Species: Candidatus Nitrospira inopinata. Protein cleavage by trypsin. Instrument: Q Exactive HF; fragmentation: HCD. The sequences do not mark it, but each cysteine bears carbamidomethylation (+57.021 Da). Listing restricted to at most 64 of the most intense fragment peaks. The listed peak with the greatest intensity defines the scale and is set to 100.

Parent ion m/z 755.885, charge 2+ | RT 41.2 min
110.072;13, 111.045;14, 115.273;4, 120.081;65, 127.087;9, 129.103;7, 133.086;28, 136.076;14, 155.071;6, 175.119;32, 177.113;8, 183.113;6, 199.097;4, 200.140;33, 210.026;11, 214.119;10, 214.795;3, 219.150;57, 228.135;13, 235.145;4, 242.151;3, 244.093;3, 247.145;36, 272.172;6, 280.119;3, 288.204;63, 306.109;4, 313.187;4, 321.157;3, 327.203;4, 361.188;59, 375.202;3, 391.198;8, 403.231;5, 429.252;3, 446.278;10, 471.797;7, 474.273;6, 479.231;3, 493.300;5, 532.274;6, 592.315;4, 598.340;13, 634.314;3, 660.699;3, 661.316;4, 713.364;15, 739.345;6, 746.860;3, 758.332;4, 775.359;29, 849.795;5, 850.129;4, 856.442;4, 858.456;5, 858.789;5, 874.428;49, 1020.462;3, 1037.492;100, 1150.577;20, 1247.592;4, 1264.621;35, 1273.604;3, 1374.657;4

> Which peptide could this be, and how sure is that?
FVNIYVNEEDIR (99%)

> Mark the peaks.
imm(F) at 120.081, imm(Y) at 136.076, y1 at 175.119, NI-CO internal at 200.140, VN internal at 214.119, a2 at 219.150, NI internal at 228.135, NE internal at 244.093, b2 at 247.145, y2 at 288.204, VNI internal at 327.203, b3 at 361.188, NIY internal at 391.198, y3 at 403.231, a4 at 446.278, b4 at 474.273, y4 at 532.274, y5 at 661.316, y6-NH3 at 758.332, y6 at 775.359, y7 at 874.428, y8-NH3 at 1020.462, y8 at 1037.492, y9 at 1150.577, y10-NH3 at 1247.592, y10 at 1264.621